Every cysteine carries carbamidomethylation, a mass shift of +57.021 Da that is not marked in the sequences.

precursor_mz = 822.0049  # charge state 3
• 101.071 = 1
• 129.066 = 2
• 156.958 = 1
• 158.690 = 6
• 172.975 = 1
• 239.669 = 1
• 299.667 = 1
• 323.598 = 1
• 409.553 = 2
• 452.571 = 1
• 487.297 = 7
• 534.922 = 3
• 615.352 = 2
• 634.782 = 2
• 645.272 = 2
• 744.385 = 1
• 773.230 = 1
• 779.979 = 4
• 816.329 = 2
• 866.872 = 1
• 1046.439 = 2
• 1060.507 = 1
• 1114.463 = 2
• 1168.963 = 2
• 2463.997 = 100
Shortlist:
#1 GADEDDEKEWGDDEEEQPSKR (highly likely)
Modified residues: none
Chemical formula: C99H146N28O46
Precursor mass error: -0.7 ppm
Explained intensity: 80%
Cleavages seen: 5 of 20
Protein match: Spliceosome associated factor 3, U4/U6 recycling protein (SART3, Q15020)
Precursor neutral mass: 2462.993 Da
Fragment annotation: a2 101.071 | b2 129.066 | y5-NH3^2+ 299.667 | y4 487.297 | y5 615.352 | y11^2+ 645.272 | precursor-NH3^3+ 816.329 | y17^2+ 1046.439 | precursor 2463.997

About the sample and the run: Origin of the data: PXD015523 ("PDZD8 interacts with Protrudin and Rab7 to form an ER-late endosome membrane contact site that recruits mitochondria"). Species of origin: Homo sapiens. The sample: strain: HCT116; material: cells; treatment: DSP crosslinking; extract: immunoprecipitation, on-bead tryptic digest. The protein sample was treated with trypsin for digestion. Acquisition was done on Q Exactive Plus. Note that fragments of known charge are reported as if singly charged.